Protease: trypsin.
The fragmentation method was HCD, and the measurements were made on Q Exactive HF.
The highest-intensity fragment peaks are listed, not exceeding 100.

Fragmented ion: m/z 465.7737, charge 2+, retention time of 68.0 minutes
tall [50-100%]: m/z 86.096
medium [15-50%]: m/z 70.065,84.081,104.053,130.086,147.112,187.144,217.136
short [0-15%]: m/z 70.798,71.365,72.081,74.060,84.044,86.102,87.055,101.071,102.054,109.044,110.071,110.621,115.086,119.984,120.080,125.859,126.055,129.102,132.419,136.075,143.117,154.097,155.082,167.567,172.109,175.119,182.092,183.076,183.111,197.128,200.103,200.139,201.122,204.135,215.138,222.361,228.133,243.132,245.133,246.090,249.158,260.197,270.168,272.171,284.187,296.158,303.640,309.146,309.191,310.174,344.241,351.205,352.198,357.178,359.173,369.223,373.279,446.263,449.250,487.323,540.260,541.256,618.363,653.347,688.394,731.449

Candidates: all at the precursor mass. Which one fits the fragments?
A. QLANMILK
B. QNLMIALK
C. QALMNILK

C

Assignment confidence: 99%
Assigned peaks: {"immonium Q-NH3": 84.044, "immonium K-NH3": 84.081, "immonium L/I": 86.096, "immonium N": 87.055, "a1": 101.071, "immonium M": 104.053, "y1-H2O": 129.102, "y1-NH3": 130.086, "y1": 147.112, "a2": 172.109, "b2-H2O": 182.092, "b2-NH3": 183.076, "b2": 200.103, "int(NI-CO)": 200.139, "int(LM-CO)": 217.136, "int(NI)": 228.133, "int(LM)": 245.133, "int(MN)": 246.090, "y2": 260.197, "b3-NH3": 296.158, "int(LMN)": 359.173, "y3": 373.279, "y4": 487.323, "b5-H2O": 540.260, "y5": 618.363, "b6-H2O": 653.347, "y6": 731.449}